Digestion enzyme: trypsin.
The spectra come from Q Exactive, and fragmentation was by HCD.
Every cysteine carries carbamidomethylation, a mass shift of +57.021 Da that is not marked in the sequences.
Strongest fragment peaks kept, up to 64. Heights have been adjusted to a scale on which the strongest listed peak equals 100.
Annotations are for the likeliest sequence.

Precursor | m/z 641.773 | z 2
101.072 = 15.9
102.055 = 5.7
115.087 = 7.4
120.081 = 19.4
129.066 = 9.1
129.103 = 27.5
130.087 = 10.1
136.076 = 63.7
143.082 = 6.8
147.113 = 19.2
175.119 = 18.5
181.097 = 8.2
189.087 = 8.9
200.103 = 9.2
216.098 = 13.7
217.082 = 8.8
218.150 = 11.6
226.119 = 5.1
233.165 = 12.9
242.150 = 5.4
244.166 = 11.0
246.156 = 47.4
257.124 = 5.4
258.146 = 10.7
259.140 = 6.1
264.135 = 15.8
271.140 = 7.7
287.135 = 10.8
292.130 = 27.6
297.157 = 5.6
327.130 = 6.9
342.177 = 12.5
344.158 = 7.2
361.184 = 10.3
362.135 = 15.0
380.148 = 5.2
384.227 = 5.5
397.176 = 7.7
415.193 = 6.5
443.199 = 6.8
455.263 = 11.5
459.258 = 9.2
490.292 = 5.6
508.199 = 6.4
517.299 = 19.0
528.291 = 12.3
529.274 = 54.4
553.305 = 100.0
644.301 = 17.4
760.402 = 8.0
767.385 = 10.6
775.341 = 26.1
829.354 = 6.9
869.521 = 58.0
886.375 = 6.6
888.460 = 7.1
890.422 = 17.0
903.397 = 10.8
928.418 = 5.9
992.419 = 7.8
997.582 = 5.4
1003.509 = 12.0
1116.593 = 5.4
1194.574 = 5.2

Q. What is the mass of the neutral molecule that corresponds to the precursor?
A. From (m/z − 1.00728) × 2 we get 1281.531 Da.

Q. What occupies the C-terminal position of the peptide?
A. It is arginine (R).

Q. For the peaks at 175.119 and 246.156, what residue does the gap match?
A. Delta = 71.037; match: alanine (A) (residue mass 71.037).

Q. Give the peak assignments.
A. 175.12 (y1 +R), 246.16 (y2 +A), 361.18 (y3 +N(+0.98)), 529.27 (y5 +PA), 644.30 (y6 +D), 775.34 (y7 +M), 903.40 (y8 +Q), 217.08 (b2 +DT), 380.15 (b3 +Y), 508.20 (b4 +Q), 344.16 (y3-NH3), 415.19 (y4-NH3), 886.38 (y8-NH3), 443.20 (y8-H2O 2+), 362.14 (b3-H2O), 189.09 (a2), 101.07 (imm Q), 136.08 (imm Y)

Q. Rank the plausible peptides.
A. DTYQMDPAN(+0.98)AR, secure, 99%

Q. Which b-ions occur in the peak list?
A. b2, b3 and b4.

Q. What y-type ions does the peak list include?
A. y1, y2, y3, y5, y6, y7 and y8.

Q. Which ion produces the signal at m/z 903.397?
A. m/z 903.397 is due to y8, that is, the last 8 residues (QMDPANAR), charge 1+.